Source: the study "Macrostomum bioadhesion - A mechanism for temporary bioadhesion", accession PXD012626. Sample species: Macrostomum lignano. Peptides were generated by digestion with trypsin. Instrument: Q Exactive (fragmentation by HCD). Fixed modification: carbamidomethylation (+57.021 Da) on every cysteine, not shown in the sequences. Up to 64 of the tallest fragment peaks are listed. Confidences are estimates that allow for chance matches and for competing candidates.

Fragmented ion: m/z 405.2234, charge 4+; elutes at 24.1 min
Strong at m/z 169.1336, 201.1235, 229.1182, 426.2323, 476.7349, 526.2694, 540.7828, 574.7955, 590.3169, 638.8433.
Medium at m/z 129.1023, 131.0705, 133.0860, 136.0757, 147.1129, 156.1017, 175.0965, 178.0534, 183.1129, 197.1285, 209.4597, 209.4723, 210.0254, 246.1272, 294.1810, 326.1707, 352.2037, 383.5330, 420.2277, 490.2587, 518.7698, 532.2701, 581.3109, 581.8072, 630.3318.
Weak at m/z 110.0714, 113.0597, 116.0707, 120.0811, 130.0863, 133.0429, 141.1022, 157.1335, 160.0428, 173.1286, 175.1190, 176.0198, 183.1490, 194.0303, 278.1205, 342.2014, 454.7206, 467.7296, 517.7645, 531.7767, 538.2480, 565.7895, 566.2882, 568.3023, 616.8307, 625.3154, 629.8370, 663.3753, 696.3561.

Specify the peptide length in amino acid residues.
Peptide length = 14 residues.

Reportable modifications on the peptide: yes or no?
The answer is no.

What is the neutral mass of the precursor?
The value is 1616.864 Da, the product of (m/z − 1.00728) and 4.

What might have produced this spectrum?
IDIPVTCRATSTRK, 0.99

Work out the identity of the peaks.
129.1023,y_1-H2O
130.0863,y_1-NH3
133.0429,imm. C(cam)
147.1129,y_1
169.1336,int PV-CO
197.1285,int PV
201.1235,a_2
229.1182,b_2
326.1707,int DIP
342.2014,b_3
426.2323,y_11^3+
490.2587,y_8^2+
531.7767,y_9-H2O^2+
532.2701,y_9-NH3^2+
540.7828,y_9^2+
581.3109,y_10-H2O^2+
581.8072,y_10-NH3^2+
590.3169,y_10^2+
629.8370,y_11-H2O^2+
630.3318,y_11-NH3^2+
638.8433,y_11^2+
663.3753,y_6

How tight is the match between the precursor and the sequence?
m/z (calc) = 405.2240; error = -1.4 ppm.

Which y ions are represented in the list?
y1, y6, y8, y9, y10 and y11.

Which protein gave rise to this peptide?
VWFA domain-containing protein (BOX15_Mlig022224g1, A0A267GJ37), residues 1533 to 1546.

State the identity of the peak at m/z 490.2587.
For m/z 490.2587, the assignment is y_8^2+: the last 8 residues (CRATSTRK), charge 2+.